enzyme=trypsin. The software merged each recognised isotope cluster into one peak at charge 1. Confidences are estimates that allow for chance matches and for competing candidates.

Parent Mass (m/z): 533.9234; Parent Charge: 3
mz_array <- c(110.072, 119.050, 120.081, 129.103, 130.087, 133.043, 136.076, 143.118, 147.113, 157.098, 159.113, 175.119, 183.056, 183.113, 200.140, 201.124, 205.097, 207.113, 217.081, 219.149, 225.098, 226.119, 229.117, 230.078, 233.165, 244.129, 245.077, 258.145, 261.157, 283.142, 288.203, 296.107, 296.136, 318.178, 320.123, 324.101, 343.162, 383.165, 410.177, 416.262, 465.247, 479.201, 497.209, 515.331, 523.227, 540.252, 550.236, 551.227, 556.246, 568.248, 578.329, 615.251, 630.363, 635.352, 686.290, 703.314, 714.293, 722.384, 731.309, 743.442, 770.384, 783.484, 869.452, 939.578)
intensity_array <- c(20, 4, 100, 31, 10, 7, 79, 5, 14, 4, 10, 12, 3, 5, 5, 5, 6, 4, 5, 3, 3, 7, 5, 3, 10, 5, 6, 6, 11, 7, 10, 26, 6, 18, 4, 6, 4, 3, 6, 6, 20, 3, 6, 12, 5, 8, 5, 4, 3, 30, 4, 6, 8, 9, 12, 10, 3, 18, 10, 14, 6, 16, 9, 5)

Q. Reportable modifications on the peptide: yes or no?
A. Nope.

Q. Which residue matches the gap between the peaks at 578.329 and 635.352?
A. The difference is 57.023, which corresponds to glycine (G), residue mass 57.021.

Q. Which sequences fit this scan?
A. SAHSNAYFSGLFGNK
Confidence in the match: confident, 99%

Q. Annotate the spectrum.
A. immonium F at 120.081, immonium Y at 136.076, y1-H2O at 129.103, b6 at 568.248, y4 at 465.247, immonium H at 110.072, y7 at 722.384, y3 at 318.178, y1 at 147.113, y2 at 261.157, a7 at 703.314, b7 at 731.309, y1-NH3 at 130.087, y6 at 635.352, y8 at 869.452, a6 at 540.252, internal-SGL at 258.145, internal-AHSN at 410.177, b3 at 296.136, internal-FG at 205.097, b5 at 497.209, y2-NH3 at 244.129, b6-H2O at 550.236, y5 at 578.329, b6-NH3 at 551.227, b4 at 383.165, b5-H2O at 479.201, internal-HS at 225.098

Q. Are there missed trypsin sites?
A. The peptide contains none.

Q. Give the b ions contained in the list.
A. b3, b4, b5, b6 and b7.